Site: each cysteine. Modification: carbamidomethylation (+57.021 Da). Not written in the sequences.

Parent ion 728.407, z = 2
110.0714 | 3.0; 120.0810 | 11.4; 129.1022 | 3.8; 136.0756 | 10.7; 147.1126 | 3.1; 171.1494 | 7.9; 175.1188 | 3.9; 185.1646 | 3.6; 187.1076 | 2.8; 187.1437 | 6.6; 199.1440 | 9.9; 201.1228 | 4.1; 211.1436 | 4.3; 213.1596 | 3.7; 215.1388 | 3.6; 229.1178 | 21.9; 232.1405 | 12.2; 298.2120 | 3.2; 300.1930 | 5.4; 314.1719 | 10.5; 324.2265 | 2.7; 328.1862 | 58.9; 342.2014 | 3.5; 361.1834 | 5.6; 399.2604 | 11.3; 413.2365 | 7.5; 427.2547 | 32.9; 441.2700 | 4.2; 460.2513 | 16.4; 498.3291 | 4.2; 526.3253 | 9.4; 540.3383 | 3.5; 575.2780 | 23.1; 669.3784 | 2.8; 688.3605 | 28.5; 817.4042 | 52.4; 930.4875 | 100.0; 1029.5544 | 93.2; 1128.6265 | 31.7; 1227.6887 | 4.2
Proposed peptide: LDVVVLELDVEGR, probability 99%
Cleavages seen: 11 of 12 | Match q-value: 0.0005 | Measured neutral mass: 1454.799 Da
Assigned peaks: y8 at 930.4875 | y9 at 1029.5544 | b3 at 328.1862 | y7 at 817.4042 | b4 at 427.2547 | y10 at 1128.6265 | y6 at 688.3605 | y5 at 575.2780 | b2 at 229.1178 | y4 at 460.2513 | y2 at 232.1405 | a4 at 399.2604 | int(DVV) at 314.1719 | int(VV) at 199.1440 | b5 at 526.3253 | int(VV-CO) at 171.1494 | int(DVVV) at 413.2365 | y3 at 361.1834 | a3 at 300.1930 | a5 at 498.3291 | int(VVLE) at 441.2700 | y11 at 1227.6887 | a2 at 201.1228 | y1 at 175.1188 | int(VL) at 213.1596 | int(VL-CO) at 185.1646 | int(VLE) at 342.2014 | int(VVV) at 298.2120

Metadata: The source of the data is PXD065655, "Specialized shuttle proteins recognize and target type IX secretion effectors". The sample under study is from Flavobacterium johnsoniae. Conditions of this sample: strain: CJ1827 (streptomycin-resistant derivative of ATCC 17061); material: cell lysate; medium: Casitone Yeast Extract (CYE); extract: anti-GFP co-immunoprecipitation after DSSO cross-linking. Proteolysis was carried out with trypsin. Source instrument: Q Exactive Plus. Multiply charged fragments may be listed at their singly charged m/z, since the data were charge-deconvoluted.